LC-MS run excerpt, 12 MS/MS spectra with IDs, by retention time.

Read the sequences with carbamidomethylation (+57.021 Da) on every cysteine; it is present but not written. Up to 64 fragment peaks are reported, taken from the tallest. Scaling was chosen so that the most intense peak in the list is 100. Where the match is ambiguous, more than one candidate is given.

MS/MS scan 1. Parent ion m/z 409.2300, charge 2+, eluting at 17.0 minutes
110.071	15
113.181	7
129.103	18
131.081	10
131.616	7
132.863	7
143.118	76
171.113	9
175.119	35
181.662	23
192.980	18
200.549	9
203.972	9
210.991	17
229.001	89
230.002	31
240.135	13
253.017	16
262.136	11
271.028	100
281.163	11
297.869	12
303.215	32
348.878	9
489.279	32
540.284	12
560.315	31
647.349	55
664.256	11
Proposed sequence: GLSAGEKR
Assignment confidence: near certain, 99%
Next best: none close
Protein match: RNA polymerase-binding transcription factor CarD (carD, P9WJG3); Taxon: Mycobacterium tuberculosis
Peak identities:
| m/z | ion |
|---|---|
| 143.118 | a2 |
| 647.349 | y6 |
| 175.119 | y1 |
| 303.215 | y2 |
| 489.279 | y4 |
| 560.315 | y5 |
| 240.135 | b3-H2O |
| 171.113 | b2 |

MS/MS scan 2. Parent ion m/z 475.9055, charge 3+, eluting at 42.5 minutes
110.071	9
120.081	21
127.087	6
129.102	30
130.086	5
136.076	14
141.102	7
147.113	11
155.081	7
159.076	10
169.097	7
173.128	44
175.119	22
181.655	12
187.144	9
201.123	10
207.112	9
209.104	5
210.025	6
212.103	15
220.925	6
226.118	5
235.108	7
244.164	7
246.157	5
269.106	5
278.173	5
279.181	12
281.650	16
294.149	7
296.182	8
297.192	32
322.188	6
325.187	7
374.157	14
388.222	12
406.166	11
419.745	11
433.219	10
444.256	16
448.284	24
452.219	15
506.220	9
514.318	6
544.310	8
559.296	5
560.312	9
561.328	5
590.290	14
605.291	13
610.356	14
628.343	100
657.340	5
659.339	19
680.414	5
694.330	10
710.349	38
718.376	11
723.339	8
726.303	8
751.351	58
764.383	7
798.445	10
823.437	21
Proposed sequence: MHHALIDGVSAM[Oxidation]K
Assignment confidence: very likely, 90%
Next best: none close
Protein match: Probable diacyglycerol O-acyltransferase tgs2 (tgs2, P9WKC7); Taxon: Mycobacterium tuberculosis
Peak identities:
| m/z | ion |
|---|---|
| 129.102 | y1-H2O |
| 659.339 | y7-CH4SO |
| 452.219 | y4 |
| 590.290 | b5 |
| 388.222 | y4-CH4SO |
| 406.166 | b3 |
| 147.113 | y1 |
| 110.071 | immonium H |
| 723.339 | y7 |
| 544.310 | y6-CH4SO |
| 294.149 | y2 |
| 130.086 | y1-NH3 |
| 269.106 | b2 |

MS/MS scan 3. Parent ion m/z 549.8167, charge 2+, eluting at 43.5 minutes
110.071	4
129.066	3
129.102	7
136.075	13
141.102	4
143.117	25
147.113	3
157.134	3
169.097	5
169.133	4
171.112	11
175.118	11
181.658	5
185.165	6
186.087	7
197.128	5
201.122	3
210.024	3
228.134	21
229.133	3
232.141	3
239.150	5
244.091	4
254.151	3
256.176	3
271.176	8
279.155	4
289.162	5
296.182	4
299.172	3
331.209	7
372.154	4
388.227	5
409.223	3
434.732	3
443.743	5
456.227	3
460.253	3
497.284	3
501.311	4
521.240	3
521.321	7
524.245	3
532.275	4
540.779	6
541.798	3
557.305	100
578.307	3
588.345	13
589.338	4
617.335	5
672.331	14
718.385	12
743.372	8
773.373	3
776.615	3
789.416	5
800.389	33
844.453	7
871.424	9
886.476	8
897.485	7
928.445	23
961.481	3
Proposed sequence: LVPATSVAQGR
Assignment confidence: very likely, 90%
Next best: none close
Protein match: Transcriptional repressor Mce3R (mce3R, P95251); Taxon: Mycobacterium tuberculosis
Peak identities:
| m/z | ion |
|---|---|
| 718.385 | y7 |
| 175.118 | y1 |
| 886.476 | y9 |
| 185.165 | a2 |
| 789.416 | y8 |
| 443.743 | y9++ |
| 617.335 | y6 |
| 434.732 | y9-H2O++ |
| 232.141 | y2 |
Likely interfering peptide: GLGAGADPEVGR [z=2] - b2 171.112, b3 228.134, b4 299.172, y3 331.209, y4 460.253, y5 557.305, y6 672.331, y7 743.372, y8 800.389, y9 871.424, y10 928.445

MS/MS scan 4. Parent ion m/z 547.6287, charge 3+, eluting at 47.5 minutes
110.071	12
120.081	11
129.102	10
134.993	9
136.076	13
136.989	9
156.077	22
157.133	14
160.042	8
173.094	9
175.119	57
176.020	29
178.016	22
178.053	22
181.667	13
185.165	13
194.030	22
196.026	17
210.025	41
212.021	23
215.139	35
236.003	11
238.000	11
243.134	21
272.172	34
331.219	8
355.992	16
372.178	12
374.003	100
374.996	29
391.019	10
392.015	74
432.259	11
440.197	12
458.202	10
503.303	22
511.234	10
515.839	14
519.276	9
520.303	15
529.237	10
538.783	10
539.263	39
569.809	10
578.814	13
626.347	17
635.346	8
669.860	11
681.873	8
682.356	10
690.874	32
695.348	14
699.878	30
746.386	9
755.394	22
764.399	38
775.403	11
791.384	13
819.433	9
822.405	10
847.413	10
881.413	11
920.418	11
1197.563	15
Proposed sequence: LEEILQSRPEDRR
Assignment confidence: near certain, 99%
Next best: none close
Protein match: Chromosome partition protein Smc (smc, P9WGF3); Taxon: Mycobacterium tuberculosis
Peak identities:
| m/z | ion |
|---|---|
| 175.119 | y1 |
| 764.399 | y12++ |
| 215.139 | a2 |
| 690.874 | y11-H2O++ |
| 699.878 | y11++ |
| 755.394 | y12-H2O++ |
| 243.134 | b2 |
| 626.347 | y10-H2O++ |
| 578.814 | y9++ |
| 372.178 | b3 |
| 569.809 | y9-H2O++ |
| 331.219 | y2 |

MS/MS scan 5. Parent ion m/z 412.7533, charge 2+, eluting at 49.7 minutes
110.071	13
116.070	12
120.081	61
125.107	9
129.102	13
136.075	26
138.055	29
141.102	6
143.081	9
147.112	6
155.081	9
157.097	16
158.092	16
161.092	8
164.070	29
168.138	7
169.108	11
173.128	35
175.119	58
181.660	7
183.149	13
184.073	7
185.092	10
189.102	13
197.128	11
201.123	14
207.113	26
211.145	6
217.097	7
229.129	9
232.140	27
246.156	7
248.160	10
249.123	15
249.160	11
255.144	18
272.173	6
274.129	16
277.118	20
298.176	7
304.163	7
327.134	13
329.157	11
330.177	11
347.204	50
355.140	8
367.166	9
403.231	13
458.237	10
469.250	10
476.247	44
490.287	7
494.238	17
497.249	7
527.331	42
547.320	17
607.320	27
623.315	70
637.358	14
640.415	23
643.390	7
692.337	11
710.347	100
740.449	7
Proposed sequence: SPILAAPR
Assignment confidence: very likely, 90%
Next best: none close
Protein match: Uncharacterized protein (ERS007688_03309, A0A654TRS4); Taxon: Mycobacterium tuberculosis
Peak identities:
| m/z | ion |
|---|---|
| 175.119 | y1 |
| 527.331 | y5 |
| 640.415 | y6 |
| 255.144 | y2-NH3 |
| 158.092 | y1-NH3 |
| 157.097 | a2 |
| 185.092 | b2 |
| 298.176 | b3 |
| 272.173 | y2 |

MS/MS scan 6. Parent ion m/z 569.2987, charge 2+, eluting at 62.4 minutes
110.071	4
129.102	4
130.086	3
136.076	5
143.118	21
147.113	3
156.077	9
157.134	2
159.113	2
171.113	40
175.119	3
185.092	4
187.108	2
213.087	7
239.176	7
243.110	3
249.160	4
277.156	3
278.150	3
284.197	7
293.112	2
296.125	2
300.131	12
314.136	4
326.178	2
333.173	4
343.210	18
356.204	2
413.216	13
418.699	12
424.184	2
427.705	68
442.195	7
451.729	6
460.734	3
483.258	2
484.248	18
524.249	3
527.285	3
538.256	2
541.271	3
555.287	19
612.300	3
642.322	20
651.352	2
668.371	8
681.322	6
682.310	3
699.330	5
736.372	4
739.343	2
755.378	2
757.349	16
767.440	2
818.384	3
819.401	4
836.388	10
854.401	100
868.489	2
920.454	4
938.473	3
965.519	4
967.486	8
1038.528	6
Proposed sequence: VALPDTQLGSH
Assignment confidence: near certain, 99%
Next best: none close
Protein match: Uncharacterized PPE family protein PPE33 (PPE33, P9WI03); Taxon: Mycobacterium tuberculosis
Peak identities:
| m/z | ion |
|---|---|
| 854.401 | y8 |
| 427.705 | y8++ |
| 171.113 | b2 |
| 143.118 | a2 |
| 642.322 | y6 |
| 484.248 | y9++ |
| 757.349 | y7 |
| 413.216 | y4 |
| 418.699 | y8-H2O++ |
| 300.131 | y3 |
| 836.388 | y8-H2O |
| 156.077 | y1 |
| 967.486 | y9 |
| 213.087 | internal-PD |
| 442.195 | internal-PDTQ |
| 284.197 | b3 |
| 1038.528 | y10 |
| 185.092 | internal-PD-CO |
| 110.071 | immonium H |
| 314.136 | internal-PDT |
| 243.110 | y2 |
| 524.249 | y5-NH3 |
| 541.271 | y5 |
| 612.300 | internal-PDTQLG |
| 739.343 | y7-H2O |
| 296.125 | internal-PDT-H2O |

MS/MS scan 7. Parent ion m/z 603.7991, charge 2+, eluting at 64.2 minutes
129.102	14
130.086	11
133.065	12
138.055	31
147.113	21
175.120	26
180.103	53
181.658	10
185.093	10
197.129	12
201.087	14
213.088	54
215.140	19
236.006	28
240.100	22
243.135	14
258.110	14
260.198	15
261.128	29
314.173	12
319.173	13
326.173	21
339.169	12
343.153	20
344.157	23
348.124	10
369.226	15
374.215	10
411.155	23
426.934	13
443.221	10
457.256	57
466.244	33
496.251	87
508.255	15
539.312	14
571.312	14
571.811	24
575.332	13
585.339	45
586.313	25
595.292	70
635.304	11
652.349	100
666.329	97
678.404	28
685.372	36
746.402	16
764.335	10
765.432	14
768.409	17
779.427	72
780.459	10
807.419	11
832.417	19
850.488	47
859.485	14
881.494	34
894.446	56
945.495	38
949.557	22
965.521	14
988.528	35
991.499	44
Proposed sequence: AM[Oxidation]ELIEEVEK
Assignment confidence: very likely, 90%
Next best: none close
Protein match: Anthranilate synthase component 1 (trpE, P9WFX3); Taxon: Mycobacterium tuberculosis
Peak identities:
| m/z | ion |
|---|---|
| 595.292 | p-NH3++ |
| 988.528 | y8 |
| 147.113 | y1 |
| 746.402 | y6 |
| 859.485 | y7 |
| 129.102 | y1-H2O |
| 130.086 | y1-NH3 |
| 348.124 | b3 |
Likely interfering peptide: ELAELPGEPPR [z=2] - y1 175.120, b2 243.135, b3 314.173, y3 369.226, b4 443.221, y6 652.349, y7 765.432

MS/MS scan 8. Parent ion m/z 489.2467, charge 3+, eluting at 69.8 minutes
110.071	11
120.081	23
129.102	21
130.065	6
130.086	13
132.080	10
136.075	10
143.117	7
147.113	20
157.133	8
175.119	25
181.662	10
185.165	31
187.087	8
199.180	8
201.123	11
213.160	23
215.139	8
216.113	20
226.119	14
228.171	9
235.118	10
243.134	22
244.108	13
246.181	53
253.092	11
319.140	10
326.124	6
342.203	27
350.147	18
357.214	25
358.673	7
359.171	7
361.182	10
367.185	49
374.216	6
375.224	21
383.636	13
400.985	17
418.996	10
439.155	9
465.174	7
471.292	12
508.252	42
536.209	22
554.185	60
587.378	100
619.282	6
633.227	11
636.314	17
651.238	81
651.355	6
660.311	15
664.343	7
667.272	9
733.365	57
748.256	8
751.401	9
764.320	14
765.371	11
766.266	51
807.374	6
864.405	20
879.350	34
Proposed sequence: DPHDADDIVLEVK
Assignment confidence: very likely, 90%
Next best: none close
Protein match: Peptide chain release factor 1 (prfA, P9WHG3); Taxon: Mycobacterium tuberculosis
Peak identities:
| m/z | ion |
|---|---|
| 587.378 | y5 |
| 651.238 | b6 |
| 733.365 | p++ |
| 246.181 | y2 |
| 766.266 | b7 |
| 879.350 | b8 |
| 185.165 | internal-IV-CO |
| 342.203 | internal-VLE |
| 357.214 | y3-H2O |
| 213.160 | internal-IV |
| 243.134 | internal-LE |
| 536.209 | b5 |
| 375.224 | y3 |
| 129.102 | y1-H2O |
| 147.113 | y1 |
| 350.147 | b3 |
| 660.311 | b12++ |
| 383.636 | b7++ |
| 130.086 | y1-NH3 |
| 633.227 | b6-H2O |
| 253.092 | internal-HD |
| 110.071 | immonium H |
| 235.118 | internal-PH |
| 439.155 | internal-HDAD |
| 228.171 | y2-H2O |
| 748.256 | b7-H2O |
| 215.139 | internal-LE-CO |
| 465.174 | b4 |
| 326.124 | b6++ |

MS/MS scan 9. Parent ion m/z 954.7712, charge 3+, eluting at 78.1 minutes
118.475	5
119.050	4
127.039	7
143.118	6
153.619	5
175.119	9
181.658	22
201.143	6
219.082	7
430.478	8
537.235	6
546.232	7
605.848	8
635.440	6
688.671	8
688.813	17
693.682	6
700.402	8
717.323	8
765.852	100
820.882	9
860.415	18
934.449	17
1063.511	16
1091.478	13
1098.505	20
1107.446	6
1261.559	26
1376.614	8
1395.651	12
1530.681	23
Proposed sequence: M[Oxidation]ADIDGVTGSAGLQPGPSEETDEELTAR
Assignment confidence: very likely, 90%
Next best: none close
Protein match: ECF RNA polymerase sigma factor SigH (sigH, P9WGH9); Taxon: Mycobacterium tuberculosis
Peak identities:
| m/z | ion |
|---|---|
| 765.852 | y14++ |
| 1261.559 | y11-H2O |
| 1530.681 | y14 |
| 688.813 | y12++ |
| 934.449 | y8 |
| 1063.511 | y9 |
| 1091.478 | b12 |
| 175.119 | y1 |
| 820.882 | y15-H2O++ |
| 1376.614 | y12 |
| 717.323 | y13++ |
| 219.082 | b2 |

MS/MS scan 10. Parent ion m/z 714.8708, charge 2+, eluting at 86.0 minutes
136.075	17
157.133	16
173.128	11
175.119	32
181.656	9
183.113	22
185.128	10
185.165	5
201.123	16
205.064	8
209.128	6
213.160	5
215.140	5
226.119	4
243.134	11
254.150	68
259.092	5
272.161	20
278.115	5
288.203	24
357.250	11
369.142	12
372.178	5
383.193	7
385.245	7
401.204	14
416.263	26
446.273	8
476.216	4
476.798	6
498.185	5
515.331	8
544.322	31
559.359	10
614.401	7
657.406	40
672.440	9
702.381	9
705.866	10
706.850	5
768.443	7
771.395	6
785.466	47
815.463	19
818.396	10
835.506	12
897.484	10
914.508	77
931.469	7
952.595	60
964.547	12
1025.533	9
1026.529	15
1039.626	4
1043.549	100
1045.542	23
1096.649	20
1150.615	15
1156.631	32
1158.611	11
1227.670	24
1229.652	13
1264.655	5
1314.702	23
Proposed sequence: QAADEVIEAVDLR
Assignment confidence: very likely, 90%
Next best: YNGEEYLILSAR selected as M+1 - long shot, 5%
More than one sequence is compatible with the scan.
Protein match: Probable conserved ATP-binding protein ABC transporter (Rv1687c, O33189); Taxon: Mycobacterium tuberculosis
Peak identities, assuming the first:
| m/z | ion |
|---|---|
| 175.119 | y1 |
| 288.203 | y2 |
| 815.463 | y7 |
| 1026.529 | b10 |
| 1229.652 | y11 |
| 369.142 | b4-NH3 |
| 1158.611 | y10 |
| 705.866 | p-H2O++ |
| 702.381 | y6 |
| 498.185 | b5-NH3 |

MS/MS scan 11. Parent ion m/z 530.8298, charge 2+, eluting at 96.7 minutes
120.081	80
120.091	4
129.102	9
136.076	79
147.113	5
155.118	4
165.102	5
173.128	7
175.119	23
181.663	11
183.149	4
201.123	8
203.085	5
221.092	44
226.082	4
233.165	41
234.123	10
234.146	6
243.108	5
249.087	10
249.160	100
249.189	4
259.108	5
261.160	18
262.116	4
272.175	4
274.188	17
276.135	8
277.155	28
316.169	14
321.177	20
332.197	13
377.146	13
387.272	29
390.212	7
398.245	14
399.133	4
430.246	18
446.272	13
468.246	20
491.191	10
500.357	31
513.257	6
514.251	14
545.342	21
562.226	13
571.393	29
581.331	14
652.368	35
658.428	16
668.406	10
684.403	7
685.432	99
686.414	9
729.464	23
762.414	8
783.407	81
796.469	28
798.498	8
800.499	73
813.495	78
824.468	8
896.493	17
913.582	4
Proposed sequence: FLAALVGTIR
Assignment confidence: near certain, 99%
Next best: none close
Protein match: Uncharacterized protein (Rv2016, O53462); Taxon: Mycobacterium tuberculosis
Peak identities:
| m/z | ion |
|---|---|
| 120.081 | immonium F |
| 800.499 | y8 |
| 233.165 | a2 |
| 729.464 | y7 |
| 175.119 | y1 |
| 545.342 | y5 |
| 261.160 | b2 |
| 658.428 | y6 |
| 332.197 | b3 |
| 446.272 | y4 |
| 913.582 | y9 |

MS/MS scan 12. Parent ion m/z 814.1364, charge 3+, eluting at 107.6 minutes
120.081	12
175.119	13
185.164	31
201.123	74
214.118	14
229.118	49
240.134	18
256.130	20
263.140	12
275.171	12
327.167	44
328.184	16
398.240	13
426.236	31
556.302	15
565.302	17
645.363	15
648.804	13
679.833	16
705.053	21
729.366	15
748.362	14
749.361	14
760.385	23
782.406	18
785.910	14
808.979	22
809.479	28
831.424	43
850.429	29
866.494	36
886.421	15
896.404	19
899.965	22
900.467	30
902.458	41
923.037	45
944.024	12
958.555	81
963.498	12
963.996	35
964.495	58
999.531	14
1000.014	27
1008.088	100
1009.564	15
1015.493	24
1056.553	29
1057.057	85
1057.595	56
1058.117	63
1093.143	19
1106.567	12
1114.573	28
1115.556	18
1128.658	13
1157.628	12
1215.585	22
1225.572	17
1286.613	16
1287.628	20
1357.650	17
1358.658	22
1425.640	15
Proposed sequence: SPAAVVALDEVTLAAPIPRPPSIR
Assignment confidence: very likely, 90%
Next best: none close
Protein match: Possible bifunctional enzyme: 2-hydroxyhepta-2,4-diene-1,7-dioate isomerase (HHDD isomerase) + cyclase/dehydrase (Rv0939, O86346); Taxon: Mycobacterium tuberculosis
Peak identities:
| m/z | ion |
|---|---|
| 1008.088 | y19++ |
| 958.555 | y18++ |
| 923.037 | y17++ |
| 327.167 | b4 |
| 866.494 | y16++ |
| 426.236 | b5 |
| 809.479 | y15++ isotope |
| 808.979 | y15++ |
| 256.130 | b3 |
| 1093.143 | y21++ |
| 240.134 | internal-PAA |
| 1128.658 | y22++ |
| 175.119 | y1 |
| 398.240 | a5 |

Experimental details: Sample source (organism): Mycobacterium tuberculosis H37Rv. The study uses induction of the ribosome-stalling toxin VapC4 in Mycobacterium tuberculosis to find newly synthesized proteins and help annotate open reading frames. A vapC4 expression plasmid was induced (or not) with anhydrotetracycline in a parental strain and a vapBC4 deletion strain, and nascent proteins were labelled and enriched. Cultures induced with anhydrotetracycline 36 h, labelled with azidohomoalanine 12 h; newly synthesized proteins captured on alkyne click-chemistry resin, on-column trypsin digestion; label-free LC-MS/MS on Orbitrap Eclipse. Protease used: trypsin. Instrument of acquisition: Orbitrap Eclipse.